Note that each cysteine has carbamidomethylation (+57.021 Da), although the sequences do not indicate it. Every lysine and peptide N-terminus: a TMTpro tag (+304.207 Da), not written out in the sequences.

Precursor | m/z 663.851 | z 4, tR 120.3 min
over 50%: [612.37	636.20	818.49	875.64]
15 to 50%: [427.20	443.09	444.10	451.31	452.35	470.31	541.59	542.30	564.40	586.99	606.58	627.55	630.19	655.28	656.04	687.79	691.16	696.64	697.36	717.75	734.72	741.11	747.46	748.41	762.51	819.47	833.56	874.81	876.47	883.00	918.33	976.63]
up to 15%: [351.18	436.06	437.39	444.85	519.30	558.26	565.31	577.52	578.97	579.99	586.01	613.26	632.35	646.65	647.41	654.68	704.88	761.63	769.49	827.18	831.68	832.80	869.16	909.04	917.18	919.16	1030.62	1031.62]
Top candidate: VDIDAPDVDVHGPDW(+15.99)HLK
Assignment confidence: fair
Lower-ranked matches: VDIDAPDVDVHGPDWH(+15.99)LK [speculative]
Ion assignments, taking the likeliest candidate:
y1: 451.31
b2: 519.30
y6²⁺: 558.26
y2: 564.40
y2 isotope: 565.31
y7²⁺: 586.99
y13³⁺: 612.37
b3: 632.35
y14³⁺: 636.20
y9²⁺: 704.88
b17³⁺: 734.72
b11²⁺: 741.11
b4: 747.46
b4 isotope: 748.41
y10²⁺: 762.51
b12²⁺: 769.49
b5: 818.49
b5 isotope: 819.47
b14²⁺: 875.64
y13²⁺: 918.33
b15²⁺: 976.63
b7: 1030.62
b7 isotope: 1031.62

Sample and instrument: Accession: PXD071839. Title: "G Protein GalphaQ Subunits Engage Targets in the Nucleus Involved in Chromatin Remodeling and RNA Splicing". The analysed material came from Homo sapiens. Sample details: strain: HEK293A; material: cells; extract: streptavidin pulldown of biotinylated proteins; multiplexed conditions: Galphaq(Q209L)-TurboID, Galphaq(wild type)-TurboID, TurboID-CaaX control. Proteolysis was carried out with trypsin. Note that the data were acquired on Orbitrap Fusion with CID fragmentation. MS2 resolution: low (0.5 m/z tolerance).